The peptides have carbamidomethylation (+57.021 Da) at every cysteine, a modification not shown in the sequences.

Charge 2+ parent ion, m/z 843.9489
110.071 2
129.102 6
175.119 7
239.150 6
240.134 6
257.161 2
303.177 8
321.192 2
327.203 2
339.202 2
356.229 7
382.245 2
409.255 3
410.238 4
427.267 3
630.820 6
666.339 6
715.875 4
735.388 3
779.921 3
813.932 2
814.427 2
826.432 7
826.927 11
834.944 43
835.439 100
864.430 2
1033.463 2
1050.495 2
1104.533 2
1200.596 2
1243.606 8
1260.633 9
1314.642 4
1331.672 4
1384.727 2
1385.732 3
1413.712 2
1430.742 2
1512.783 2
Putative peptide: QKVAPLGEEFREGAR (confidence 0.99)
Mods: none | Elemental formula: C73H119N23O23 | Precursor error: -1.0 ppm | Matched intensity: 86% | From protein: Apolipoprotein A-I (APOA1, P15497) | Position in protein: 140-154 | Protein's organism: Bos taurus | Precursor neutral mass: 1685.883 Da | Order not fixed by the main ion series: P5-L6, G7-E8, F10-E12, G13-A14
Interpreted peaks: 175.119 (y1), 303.177 (y3), 735.388 (y6), 864.430 (y7), 1050.495 (y9), 1260.633 (y11), 630.820 (y11++), 1331.672 (y12), 666.339 (y12++), 1430.742 (y13), 715.875 (y13++), 779.921 (y14++), 257.161 (b2), 356.229 (b3), 427.267 (b4), 1384.727 (b12), 1512.783 (b14), 1033.463 (y9-NH3), 1243.606 (y11-NH3), 1314.642 (y12-NH3), 1413.712 (y13-NH3), 239.150 (b2-H2O), 240.134 (b2-NH3), 339.202 (b3-NH3), 409.255 (b4-H2O), 410.238 (b4-NH3), 834.944 (p-H2O++), 835.439 (p-NH3++), 1385.732 (b12 isotope)

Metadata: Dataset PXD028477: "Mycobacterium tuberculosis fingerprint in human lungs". Organisms in this study: Homo sapiens and Mycobacterium tuberculosis H37Rv. Proof-of-concept study testing whether pulmonary tuberculosis can be diagnosed from exhaled breath condensate (EBC) by detecting Mycobacterium tuberculosis lipids, lipoarabinomannan and proteins. Label-free proteomics compared individual EBCs from smear-positive adult TB patients and culture- or smear-positive children with healthy adults, healthy children and adults with bacterial pneumonia, and followed some children during anti-TB treatment. Experimental condition: material: exhaled breath condensate; extract: total protein, trypsin digest. The protease here was trypsin. Instrument of acquisition: Q Exactive HF-X.